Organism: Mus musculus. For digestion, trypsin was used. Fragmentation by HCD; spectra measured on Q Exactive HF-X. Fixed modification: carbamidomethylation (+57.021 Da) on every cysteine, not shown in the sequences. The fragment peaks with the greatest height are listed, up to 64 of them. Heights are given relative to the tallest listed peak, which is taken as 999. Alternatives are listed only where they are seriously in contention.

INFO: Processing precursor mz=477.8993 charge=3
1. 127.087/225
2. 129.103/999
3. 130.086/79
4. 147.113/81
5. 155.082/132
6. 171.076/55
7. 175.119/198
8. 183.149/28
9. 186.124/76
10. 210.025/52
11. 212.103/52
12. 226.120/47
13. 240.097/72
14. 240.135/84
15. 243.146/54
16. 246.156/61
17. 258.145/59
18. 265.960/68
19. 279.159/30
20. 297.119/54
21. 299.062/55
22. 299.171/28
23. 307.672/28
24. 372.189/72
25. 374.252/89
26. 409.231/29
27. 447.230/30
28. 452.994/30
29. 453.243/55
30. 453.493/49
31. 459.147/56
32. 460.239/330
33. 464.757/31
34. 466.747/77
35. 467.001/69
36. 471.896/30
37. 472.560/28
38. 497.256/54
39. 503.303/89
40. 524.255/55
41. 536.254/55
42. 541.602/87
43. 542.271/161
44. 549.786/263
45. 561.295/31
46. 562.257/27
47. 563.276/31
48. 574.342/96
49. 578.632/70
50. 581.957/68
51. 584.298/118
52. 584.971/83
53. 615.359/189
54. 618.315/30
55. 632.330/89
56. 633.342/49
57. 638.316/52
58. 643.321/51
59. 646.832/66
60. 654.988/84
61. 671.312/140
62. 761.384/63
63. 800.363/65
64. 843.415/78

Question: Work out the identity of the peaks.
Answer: [(175.119, "y1+"), (246.156, "y2+"), (374.252, "y3+"), (503.303, "y4+"), (632.330, "y5+"), (761.384, "y6+"), (542.271, "b6+"), (671.312, "b7+"), (800.363, "b8+"), (243.146, "y4-H2O++"), (307.672, "y5-H2O++"), (372.189, "y6-H2O++"), (524.255, "b6-H2O+"), (643.321, "a7+"), (471.896, "precursor-H2O+++")]

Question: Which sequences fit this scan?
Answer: RPSSGGEEEEKAR
Assignment confidence: 99%

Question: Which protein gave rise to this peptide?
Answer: Cell cycle and apoptosis regulator protein 2 (Ccar2, Q8VDP4), residues 623 to 635.

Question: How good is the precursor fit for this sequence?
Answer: Calc. m/z 477.8989, error +0.8 ppm.

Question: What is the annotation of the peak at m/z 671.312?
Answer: For m/z 671.312, the assignment is b7+: the first 7 residues (RPSSGGE), charge 1+.

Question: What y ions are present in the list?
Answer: y1, y2, y3, y4, y5 and y6.